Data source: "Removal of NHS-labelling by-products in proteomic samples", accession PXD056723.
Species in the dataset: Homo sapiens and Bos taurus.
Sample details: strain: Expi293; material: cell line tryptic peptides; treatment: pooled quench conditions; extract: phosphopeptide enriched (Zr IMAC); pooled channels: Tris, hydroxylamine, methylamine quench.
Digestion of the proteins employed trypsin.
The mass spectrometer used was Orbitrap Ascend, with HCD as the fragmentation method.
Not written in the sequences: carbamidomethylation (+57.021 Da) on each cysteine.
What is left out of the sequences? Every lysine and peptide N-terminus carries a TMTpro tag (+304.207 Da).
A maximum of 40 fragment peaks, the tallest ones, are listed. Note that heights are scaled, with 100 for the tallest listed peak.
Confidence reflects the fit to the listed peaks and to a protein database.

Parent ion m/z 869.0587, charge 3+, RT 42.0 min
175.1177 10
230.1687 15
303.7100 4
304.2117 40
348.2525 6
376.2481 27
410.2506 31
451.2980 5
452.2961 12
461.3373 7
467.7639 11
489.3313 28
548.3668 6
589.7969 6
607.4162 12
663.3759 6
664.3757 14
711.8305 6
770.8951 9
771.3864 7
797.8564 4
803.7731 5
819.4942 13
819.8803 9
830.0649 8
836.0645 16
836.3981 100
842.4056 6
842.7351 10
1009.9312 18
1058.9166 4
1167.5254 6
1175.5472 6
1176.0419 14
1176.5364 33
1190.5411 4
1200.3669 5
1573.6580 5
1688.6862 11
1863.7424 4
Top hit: AIPEES(+79.97)GDEDEDDPDKR (0.99)
Error: -7.0 ppm
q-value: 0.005
Peptide ends: one end was not made by the enzyme
Explained peaks: parent-98^3 at 836.40 | y2^2 at 304.21 | y4^2 at 410.25 | b2 at 489.33 | b1 at 376.25 | y15-98^2 at 1009.93 | y4 at 819.49 | y2 at 607.42 | b13-98 at 1688.69 | y5^2 at 467.76 | y1 at 175.12 | a2 at 461.34 | a1 at 348.25 | y7^2 at 589.80 | y9^2 at 711.83 | b12-98 at 1573.66 | y11^2 at 797.86 | y15^2 at 1058.92